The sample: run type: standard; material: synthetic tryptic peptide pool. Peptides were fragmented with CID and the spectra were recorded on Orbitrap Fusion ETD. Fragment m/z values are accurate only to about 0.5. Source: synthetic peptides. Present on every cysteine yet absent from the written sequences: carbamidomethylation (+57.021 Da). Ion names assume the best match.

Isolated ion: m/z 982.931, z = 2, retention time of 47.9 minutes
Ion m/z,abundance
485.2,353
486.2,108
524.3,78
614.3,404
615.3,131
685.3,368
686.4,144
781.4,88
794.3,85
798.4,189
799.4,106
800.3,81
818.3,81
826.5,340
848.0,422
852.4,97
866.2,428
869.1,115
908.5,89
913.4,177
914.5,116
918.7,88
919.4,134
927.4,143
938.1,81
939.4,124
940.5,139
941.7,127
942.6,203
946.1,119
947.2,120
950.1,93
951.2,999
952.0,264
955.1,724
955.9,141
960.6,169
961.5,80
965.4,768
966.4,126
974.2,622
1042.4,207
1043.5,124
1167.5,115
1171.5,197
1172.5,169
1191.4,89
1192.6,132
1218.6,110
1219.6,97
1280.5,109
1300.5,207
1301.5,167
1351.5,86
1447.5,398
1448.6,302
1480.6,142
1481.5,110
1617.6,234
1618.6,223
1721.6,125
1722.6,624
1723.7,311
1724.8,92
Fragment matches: 974.2 (p-H2O++) | 866.2 (y14++) | 614.3 (y4) | 1447.5 (y11) | 685.3 (y5) | 485.2 (y3) | 1448.6 (y11 isotope) | 1617.6 (y13) | 1618.6 (y13 isotope) | 1042.4 (y8) | 1300.5 (y10) | 1171.5 (y9) | 798.4 (y6) | 913.4 (y7) | 1172.5 (y9 isotope) | 1301.5 (y10 isotope) | 686.4 (y5 isotope) | 1480.6 (b13) | 615.3 (y4 isotope) | 1043.5 (y8 isotope) | 914.5 (y7 isotope) | 1167.5 (b10) | 1481.5 (b13 isotope) | 1280.5 (b11) | 486.2 (y3 isotope) | 799.4 (y6 isotope) | 781.4 (y6-NH3) | 1351.5 (b12) | 794.3 (b7)
Suggested sequence: M(ox)SLGIM(ox)EEEDLAEYFR (very strong, 99%)
Monoisotopic mass: 1963.8543 Da
Intensity explained: 45%
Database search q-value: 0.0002
Residues whose order the peaks leave open: M1-S2, G4-I5, Y14-R16